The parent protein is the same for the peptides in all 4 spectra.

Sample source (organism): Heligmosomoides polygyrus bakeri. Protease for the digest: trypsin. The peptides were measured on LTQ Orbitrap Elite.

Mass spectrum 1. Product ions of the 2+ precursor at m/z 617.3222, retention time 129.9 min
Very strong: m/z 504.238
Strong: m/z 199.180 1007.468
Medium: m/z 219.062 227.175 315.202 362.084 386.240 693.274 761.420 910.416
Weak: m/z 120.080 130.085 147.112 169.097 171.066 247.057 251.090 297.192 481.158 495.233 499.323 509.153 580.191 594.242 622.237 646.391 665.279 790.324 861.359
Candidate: LIPC[Methylthio]DFIAPAK
ID confidence: near certain
Identified fragments:
- y9++, 504.238
- a2, 199.180
- y9, 1007.468
- y3, 315.202
- y8, 910.416
- y7, 761.420
- y4, 386.240
- b2, 227.175
- internal PC[Methylthio]-CO, 219.062
- internal PC[Methylthio]DFIA, 693.274
- internal PC[Methylthio]D, 362.084
- internal PC[Methylthio]DF, 509.153
- internal PC[Methylthio], 247.057
- y6, 646.391
- internal PC[Methylthio]DFI, 622.237
- y5, 499.323
- y1, 147.112
- Imm-F, 120.080
- y1-NH3, 130.085
- y9-H2O++, 495.233
- internal AP, 169.097
- y3-H2O, 297.192

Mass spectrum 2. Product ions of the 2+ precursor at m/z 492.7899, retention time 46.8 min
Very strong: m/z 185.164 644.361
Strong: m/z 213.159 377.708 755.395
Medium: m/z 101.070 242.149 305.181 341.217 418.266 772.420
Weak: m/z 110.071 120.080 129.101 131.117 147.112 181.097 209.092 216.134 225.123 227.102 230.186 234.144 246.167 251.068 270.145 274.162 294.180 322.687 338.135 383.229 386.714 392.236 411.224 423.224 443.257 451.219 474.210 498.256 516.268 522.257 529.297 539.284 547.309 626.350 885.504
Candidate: VIQPELASK
ID confidence: near certain
Identified fragments:
- y6, 644.361
- a2, 185.164
- y7-NH3, 755.395
- y7-H2O++, 377.708
- b2, 213.159
- y7, 772.420
- Imm-Q, 101.070
- y3, 305.181
- b3, 341.217
- y4, 418.266
- internal IQ, 242.149
- y2, 234.144
- internal PELA, 411.224
- y5, 547.309
- y8, 885.504
- internal PE-H2O, 209.092
- y6++, 322.687
- internal PE, 227.102
- y1, 147.112
- internal PELAS, 498.256
- y6-H2O, 626.350
- y1-H2O, 129.101
- y5-H2O, 529.297
- y7++, 386.714
- y8++, 443.257
- y2-H2O, 216.134

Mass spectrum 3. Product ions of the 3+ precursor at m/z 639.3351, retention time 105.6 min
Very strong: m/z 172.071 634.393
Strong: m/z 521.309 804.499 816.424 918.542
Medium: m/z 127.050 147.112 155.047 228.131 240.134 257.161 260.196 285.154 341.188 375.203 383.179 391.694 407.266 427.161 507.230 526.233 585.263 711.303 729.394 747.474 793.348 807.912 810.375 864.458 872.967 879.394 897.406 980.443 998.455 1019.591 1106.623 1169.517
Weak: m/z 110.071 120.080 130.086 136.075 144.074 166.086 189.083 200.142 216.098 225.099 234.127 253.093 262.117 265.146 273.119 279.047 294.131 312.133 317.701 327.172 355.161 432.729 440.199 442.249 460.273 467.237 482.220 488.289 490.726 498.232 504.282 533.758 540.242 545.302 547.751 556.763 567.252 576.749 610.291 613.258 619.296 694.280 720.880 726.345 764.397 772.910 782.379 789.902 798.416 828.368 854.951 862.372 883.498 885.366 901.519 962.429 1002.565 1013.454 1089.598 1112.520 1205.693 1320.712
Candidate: GNISSHDVSTNGLINFIK
ID confidence: near certain
Identified fragments:
- y5, 634.393
- b2, 172.071
- y7, 804.499
- y4, 521.309
- y8, 918.542
- y15++, 816.424
- b8, 810.375
- y15-NH3++, 807.912
- y1, 147.112
- internal INF, 375.203
- b2-NH3, 155.047
- internal SSHD, 427.161
- y6, 747.474
- b3, 285.154
- b9, 897.406
- y3, 407.266
- y2, 260.196
- y16++, 872.967
- b9-H2O, 879.394
- b12, 1169.517
- b7, 711.303
- y16-NH3++, 864.458
- y10, 1106.623
- b10, 998.455
- b10-H2O, 980.443
- y13++, 729.394
- b12++, 585.263
- a3, 257.161
- b8-NH3, 793.348
- y9, 1019.591
- y10-NH3, 1089.598
- y1-NH3, 130.086
- y8-NH3, 901.519
- Imm-F, 120.080
- internal NF, 262.117
- b12-NH3++, 576.749
- b7-NH3, 694.280
- y13-NH3++, 720.880
- y14++, 772.910
- internal SSH, 312.133
- y9-NH3, 1002.565
- y14-NH3++, 764.397
- internal TN, 216.098
- y10-NH3++, 545.302
- a8, 782.379
- Imm-H, 110.071
- b10-H2O++, 490.726
- y4-NH3, 504.282
- y12, 1320.712
- b4-NH3, 355.161
- internal HD, 253.093
- internal SH, 225.099
- internal LINF, 488.289
- y5++, 317.701
- internal TNG, 273.119
- b9-H2O++, 440.199
- y11, 1205.693
- b11-H2O++, 547.751

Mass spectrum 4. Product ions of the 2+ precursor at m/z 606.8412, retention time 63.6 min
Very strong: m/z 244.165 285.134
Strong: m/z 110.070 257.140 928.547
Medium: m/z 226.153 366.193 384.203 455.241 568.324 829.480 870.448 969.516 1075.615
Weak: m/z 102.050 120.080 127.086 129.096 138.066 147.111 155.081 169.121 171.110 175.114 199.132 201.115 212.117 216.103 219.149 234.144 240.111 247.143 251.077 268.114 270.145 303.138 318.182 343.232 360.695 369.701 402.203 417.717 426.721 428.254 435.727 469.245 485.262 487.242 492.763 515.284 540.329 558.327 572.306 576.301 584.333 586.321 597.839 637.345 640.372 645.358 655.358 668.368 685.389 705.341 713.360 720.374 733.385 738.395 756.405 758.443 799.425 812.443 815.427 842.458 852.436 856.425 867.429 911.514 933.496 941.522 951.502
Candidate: HFVALSTNVPK
ID confidence: near certain
Identified fragments:
- y2, 244.165
- b2, 285.134
- a2, 257.140
- y9, 928.547
- Imm-H, 110.070
- b9, 969.516
- b8, 870.448
- y10, 1075.615
- y8, 829.480
- b3, 384.203
- b3-H2O, 366.193
- b5, 568.324
- y2-H2O, 226.153
- b4, 455.241
- y1, 147.111
- precursor-H2O++, 597.839
- y6, 645.358
- b8-H2O, 852.436
- a9, 941.522
- y7, 758.443
- y3, 343.232
- b7-H2O, 738.395
- b6, 655.358
- y5, 558.327
- b7, 756.405
- b7-H2O++, 369.701
- internal FV-CO, 219.149
- b9-H2O, 951.502
- b8-H2O++, 426.721
- Imm-F, 120.080
- a8, 842.458
- a5, 540.329
- b6-H2O, 637.345
- internal FV, 247.143
- internal FVA, 318.182
- y9-NH3, 911.514
- b9++, 485.262
- b8++, 435.727

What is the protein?
Glucose-6-phosphate isomerase (HPBE_LOCUS20202, A0A3P8AVX7).

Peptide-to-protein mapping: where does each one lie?
HFVALSTNVPK (241-251), LIPCDFIAPAK (400-410), VIQPELASK (523-531), GNISSHDVSTNGLINFIK (532-549).

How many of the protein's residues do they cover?
49 of 551 residues (9%).